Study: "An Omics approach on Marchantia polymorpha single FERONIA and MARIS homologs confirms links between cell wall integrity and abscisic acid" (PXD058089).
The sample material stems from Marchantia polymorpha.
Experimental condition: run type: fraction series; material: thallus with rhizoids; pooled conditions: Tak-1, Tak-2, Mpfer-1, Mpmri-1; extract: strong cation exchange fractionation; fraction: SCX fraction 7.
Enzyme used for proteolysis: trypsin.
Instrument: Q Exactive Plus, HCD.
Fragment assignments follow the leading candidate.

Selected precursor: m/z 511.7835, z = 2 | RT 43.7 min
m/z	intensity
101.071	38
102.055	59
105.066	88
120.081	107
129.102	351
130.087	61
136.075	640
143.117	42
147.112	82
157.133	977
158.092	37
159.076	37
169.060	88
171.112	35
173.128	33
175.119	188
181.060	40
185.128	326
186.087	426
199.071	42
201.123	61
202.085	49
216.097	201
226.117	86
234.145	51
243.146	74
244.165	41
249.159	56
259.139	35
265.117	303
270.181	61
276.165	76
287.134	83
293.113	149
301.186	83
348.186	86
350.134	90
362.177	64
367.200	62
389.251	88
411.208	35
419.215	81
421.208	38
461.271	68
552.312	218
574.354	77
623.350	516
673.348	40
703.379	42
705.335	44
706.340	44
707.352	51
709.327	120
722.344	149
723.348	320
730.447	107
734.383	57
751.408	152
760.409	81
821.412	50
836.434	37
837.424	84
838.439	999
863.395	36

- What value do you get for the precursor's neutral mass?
  Computed: 1021.552 Da. Method: (m/z − 1.00728) × 2.

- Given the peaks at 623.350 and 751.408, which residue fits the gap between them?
  The spacing of 128.058 matches glutamine (Q), whose residue mass is 128.059.

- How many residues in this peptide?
  Length: 9 residues.

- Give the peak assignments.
  175.119 [y1 +R], 276.165 [y2 +T], 389.251 [y3 +L], 552.312 [y4 +Y], 623.350 [y5 +A], 751.408 [y6 +Q], 838.439 [y7 +S], 185.128 [b2 +AI], 158.092 [y1-NH3], 259.139 [y2-NH3], 734.383 [y6-NH3], 367.200 [y6-H2O++], 821.412 [y7-NH3], 411.208 [y7-NH3++], 157.133 [a2], 244.165 [a3], 173.128 [int IS-CO], 201.123 [int IS], 216.097 [int SQ], 287.134 [int SQA], 101.071 [Q immonium], 136.075 [Y immonium]

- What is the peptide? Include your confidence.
  AISQAYLTR
P(correct): 99%
Not ruled out: -

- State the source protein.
  LNS2/PITP domain-containing protein (AXG93_4139s1030, A0A176VPL7), residues 782 to 790; the same sequence is also encoded elsewhere (other genes: 1).

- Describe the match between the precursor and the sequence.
  Error -3.1 ppm vs. calculated m/z 511.7851.

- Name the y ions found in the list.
  y1, y2, y3, y4, y5, y6 and y7.